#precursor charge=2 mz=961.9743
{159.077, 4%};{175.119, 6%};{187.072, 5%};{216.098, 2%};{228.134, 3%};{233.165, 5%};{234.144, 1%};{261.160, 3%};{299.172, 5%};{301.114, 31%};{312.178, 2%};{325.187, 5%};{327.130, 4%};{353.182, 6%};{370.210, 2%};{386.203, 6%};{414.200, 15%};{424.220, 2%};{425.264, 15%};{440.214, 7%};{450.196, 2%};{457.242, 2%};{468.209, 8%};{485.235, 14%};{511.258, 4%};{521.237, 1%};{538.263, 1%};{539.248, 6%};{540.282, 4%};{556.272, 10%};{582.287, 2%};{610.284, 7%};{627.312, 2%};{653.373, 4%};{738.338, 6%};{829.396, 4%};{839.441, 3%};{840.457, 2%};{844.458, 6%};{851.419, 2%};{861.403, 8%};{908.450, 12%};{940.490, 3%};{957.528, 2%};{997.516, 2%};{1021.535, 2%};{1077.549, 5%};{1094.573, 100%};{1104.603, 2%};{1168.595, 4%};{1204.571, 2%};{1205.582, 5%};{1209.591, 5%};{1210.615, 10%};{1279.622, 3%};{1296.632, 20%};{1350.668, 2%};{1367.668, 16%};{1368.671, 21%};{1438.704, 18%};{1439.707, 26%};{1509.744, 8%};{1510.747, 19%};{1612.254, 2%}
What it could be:
#1 DANLAAASDPGTWLDLHR [very strong, 99%]
Modified residues: none | Theoretical neutral mass: 1921.9282 Da | Error: +3.0 ppm | Explained intensity: 74% | Bond coverage: 16 of 17 | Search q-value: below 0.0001 | From protein: PX domain-containing protein (SMACR_06654, A0A8S8ZP50) | Location: 151-168 | Taxon: Sordaria macrospora | Measured neutral mass: 1921.934 Da | Order taken from the database: D1-A2
Ions assigned: 159.077 is a2 | 175.119 is y1 | 187.072 is b2 | 228.134 is internal-NL | 299.172 is internal-ANL | 301.114 is b3 | 312.178 is y2 | 370.210 is internal-ANLA | 386.203 is a4 | 414.200 is b4 | 425.264 is y3 | 457.242 is a5 | 468.209 is b5-NH3 | 485.235 is b5 | 538.263 is b6-H2O | 539.248 is b6-NH3 | 540.282 is y4 | 556.272 is b6 | 610.284 is b7-NH3 | 627.312 is b7 | 653.373 is y5 | 839.441 is y6 | 940.490 is y7 | 997.516 is y8 | 1077.549 is y9-NH3 | 1094.573 is y9 | 1209.591 is y10 | 1279.622 is y11-NH3 | 1296.632 is y11 | 1367.668 is y12 | 1368.671 is y12 M+1 | 1438.704 is y13 | 1439.707 is y13 M+1 | 1509.744 is y14

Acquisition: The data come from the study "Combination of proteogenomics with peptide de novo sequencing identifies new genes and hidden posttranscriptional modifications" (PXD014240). The biological material was derived from Sordaria macrospora. Experimental condition: strain: R19027 (wild type); genotype: wild type; genome: PRJNA391581; material: mycelium; time: 7 days; medium: BMM liquid medium; method: trypsin digestion, pH 8. Proteolysis: trypsin.